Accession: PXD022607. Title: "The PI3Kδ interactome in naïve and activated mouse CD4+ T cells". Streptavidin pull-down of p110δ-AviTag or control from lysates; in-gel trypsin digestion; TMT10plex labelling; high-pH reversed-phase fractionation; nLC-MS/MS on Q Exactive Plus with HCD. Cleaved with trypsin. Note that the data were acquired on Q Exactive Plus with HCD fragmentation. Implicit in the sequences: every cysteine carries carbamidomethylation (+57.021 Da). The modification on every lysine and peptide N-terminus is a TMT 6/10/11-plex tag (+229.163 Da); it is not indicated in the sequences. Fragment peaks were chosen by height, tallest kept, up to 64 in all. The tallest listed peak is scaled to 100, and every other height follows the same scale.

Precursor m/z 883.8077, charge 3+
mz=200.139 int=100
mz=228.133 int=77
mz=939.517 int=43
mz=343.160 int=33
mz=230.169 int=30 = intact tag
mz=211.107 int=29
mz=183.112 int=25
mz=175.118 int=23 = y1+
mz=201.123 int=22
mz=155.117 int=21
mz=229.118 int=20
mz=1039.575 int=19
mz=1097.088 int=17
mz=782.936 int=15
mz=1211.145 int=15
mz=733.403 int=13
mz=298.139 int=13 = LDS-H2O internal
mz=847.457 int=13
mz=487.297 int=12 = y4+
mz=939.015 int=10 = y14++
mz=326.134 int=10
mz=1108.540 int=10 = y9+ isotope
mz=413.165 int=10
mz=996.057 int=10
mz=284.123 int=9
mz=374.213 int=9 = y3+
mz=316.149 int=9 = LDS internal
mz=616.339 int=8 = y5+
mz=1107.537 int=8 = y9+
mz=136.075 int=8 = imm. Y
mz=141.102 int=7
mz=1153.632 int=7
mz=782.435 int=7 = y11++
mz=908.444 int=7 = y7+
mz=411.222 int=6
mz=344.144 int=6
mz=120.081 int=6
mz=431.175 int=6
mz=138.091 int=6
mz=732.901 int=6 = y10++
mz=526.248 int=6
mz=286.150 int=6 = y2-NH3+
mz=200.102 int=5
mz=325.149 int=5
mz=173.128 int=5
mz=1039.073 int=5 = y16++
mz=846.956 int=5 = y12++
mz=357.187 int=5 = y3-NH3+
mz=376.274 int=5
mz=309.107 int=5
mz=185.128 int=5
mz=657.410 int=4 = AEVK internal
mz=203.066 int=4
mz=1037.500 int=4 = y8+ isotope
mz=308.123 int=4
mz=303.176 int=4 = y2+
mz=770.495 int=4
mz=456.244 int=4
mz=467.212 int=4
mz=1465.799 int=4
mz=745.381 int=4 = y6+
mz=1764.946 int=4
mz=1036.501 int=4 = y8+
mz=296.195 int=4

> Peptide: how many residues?
19 residues in total.

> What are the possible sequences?
- DLDSIIAEVKAQYEEIAQR	0.90

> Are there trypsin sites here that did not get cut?
Uncut after K10; total 1.

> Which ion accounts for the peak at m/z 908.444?
The identity of the m/z 908.444 peak is y7+: the last 7 residues (YEEIAQR), charge 1+.

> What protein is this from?
Keratin, type II cytoskeletal 6A (KRT6A, P02538, Homo sapiens), residues 329 to 347 (not unique: other genes encoding it, 2).